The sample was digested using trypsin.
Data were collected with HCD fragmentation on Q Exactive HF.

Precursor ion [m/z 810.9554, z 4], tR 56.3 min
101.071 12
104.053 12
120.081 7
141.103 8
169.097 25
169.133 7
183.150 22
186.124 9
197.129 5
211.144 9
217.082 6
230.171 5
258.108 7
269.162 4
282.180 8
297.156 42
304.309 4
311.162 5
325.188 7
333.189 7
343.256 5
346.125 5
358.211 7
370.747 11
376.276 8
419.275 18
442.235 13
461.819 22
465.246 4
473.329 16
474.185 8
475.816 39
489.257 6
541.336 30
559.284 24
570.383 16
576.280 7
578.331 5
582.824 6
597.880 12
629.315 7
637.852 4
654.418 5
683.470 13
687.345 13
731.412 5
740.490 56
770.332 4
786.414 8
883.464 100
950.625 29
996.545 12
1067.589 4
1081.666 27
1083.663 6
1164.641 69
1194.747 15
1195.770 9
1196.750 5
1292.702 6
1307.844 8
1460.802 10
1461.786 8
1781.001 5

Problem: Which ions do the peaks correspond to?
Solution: 333.189 = y3, 559.284 = y5, 687.345 = y6, 786.414 = y7, 883.464 = y8, 442.235 = y8^2, 996.545 = y9, 1067.589 = y10, 1164.641 = y11, 582.824 = y11^2, 1292.702 = y12, 1460.802 = y14, 343.256 = b1, 570.383 = b3, 683.470 = b4, 740.490 = b5, 950.625 = b7, 1081.666 = b8, 1194.747 = b9, 1307.844 = b10, 1781.001 = b14, 637.852 = y12-H2O^2, 141.103 = int. PA-CO, 169.097 = int. PA, 169.133 = int. PV-CO, 183.150 = int. PI-CO, 197.129 = int. PV, 211.144 = int. PI, 217.082 = int. SE, 258.108 = int. EQ, 282.180 = int. PAL, 297.156 = int. QPA, 325.188 = int. PVQ, 346.125 = int. SEE, 465.246 = int. PAQPA, 474.185 = int. SEEQ, 578.331 = int. PAQPAL, 101.071 = imm(Q), 104.053 = imm(M), 230.171 = cleaved tag

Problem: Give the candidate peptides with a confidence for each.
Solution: (tmt)-IINLGPIMLISEEQPAQPALPVQPEGTR (0.99)

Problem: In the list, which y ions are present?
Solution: y3, y5, y6, y7, y8, y9, y10, y11, y12 and y14.

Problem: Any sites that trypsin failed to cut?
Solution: No, none.

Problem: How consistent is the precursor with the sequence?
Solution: m/z (calc) = 810.9520; error = +4.1 ppm.